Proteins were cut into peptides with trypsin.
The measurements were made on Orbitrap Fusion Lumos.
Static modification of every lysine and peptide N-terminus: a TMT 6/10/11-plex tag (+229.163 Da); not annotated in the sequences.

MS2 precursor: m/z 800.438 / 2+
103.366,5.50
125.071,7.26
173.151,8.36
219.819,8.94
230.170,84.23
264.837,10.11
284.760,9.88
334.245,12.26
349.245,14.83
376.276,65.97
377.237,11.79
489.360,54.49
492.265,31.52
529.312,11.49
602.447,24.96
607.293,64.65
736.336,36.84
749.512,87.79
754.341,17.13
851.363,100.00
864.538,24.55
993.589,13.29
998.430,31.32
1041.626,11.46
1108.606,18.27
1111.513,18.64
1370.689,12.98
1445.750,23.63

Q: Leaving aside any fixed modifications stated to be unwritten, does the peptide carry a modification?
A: Yes. The peptide carries the following: deamidation on N5.

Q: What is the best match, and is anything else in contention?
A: {"FDDEN[Deamidated]FILK": 0.99}

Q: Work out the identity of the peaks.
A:
m/z 230.170: tag ion
m/z 349.245: a1
m/z 376.276: y1
m/z 377.237: b1
m/z 489.360: y2
m/z 492.265: b2
m/z 602.447: y3
m/z 607.293: b3
m/z 736.336: b4
m/z 749.512: y4
m/z 851.363: b5
m/z 864.538: y5
m/z 993.589: y6
m/z 998.430: b6
m/z 1108.606: y7
m/z 1111.513: b7

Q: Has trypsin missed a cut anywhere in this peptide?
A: No missed cleavages.

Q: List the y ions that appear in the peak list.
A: y1, y2, y3, y4, y5, y6 and y7.

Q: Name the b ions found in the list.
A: b1, b2, b3, b4, b5, b6 and b7.